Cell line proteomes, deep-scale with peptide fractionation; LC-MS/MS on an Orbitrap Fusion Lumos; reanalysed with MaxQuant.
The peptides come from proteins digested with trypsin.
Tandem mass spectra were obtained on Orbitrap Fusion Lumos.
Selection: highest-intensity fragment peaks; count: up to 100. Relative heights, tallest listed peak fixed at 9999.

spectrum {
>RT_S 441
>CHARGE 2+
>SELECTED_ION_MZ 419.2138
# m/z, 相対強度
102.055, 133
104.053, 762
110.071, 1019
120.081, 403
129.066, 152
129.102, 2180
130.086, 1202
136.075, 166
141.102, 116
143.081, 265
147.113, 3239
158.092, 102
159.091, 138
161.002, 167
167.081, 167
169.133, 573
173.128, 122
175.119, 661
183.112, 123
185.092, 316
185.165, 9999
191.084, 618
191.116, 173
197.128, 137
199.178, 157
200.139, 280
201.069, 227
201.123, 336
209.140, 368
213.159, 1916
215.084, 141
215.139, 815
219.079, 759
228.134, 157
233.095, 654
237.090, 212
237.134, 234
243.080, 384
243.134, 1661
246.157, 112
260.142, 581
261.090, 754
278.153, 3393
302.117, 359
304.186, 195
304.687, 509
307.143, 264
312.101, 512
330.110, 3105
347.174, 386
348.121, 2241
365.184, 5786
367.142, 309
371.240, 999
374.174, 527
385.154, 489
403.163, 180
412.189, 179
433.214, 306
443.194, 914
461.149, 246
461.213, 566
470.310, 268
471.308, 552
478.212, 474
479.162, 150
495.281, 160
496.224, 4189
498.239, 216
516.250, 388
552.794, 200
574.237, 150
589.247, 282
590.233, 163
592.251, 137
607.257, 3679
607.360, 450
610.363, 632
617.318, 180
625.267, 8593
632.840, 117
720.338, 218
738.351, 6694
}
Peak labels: 102.06 (immonium E), 104.05 (immonium M), 129.10 (y1-H2O), 130.09 (y1-NH3), 147.11 (y1), 185.17 (a2), 191.08 (internal-MS-CO), 201.07 (internal-MS-H2O), 213.16 (b2), 215.14 (internal-LE-CO), 219.08 (internal-MS), 233.10 (internal-EM-CO), 243.08 (internal-EM-H2O), 243.13 (internal-LE), 260.14 (y2-H2O), 261.09 (internal-EM), 278.15 (y2), 330.11 (internal-EMS-H2O), 347.17 (y3-H2O), 348.12 (internal-EMS), 365.18 (y3), 374.17 (internal-LEM), 478.21 (y4-H2O), 479.16 (internal-EMSM), 496.22 (y4), 607.26 (y5-H2O), 625.27 (y5), 720.34 (y6-H2O), 738.35 (y6)
Call: VLEMSMK
Confidence: very high, 99%
Modifications: none | Molecular formula: C35H64N8O11S2 | Monoisotopic mass: 836.4136 Da | Precursor error: -0.7 ppm | Cleavages seen: 6 of 6 | Order not fixed by the main ion series: none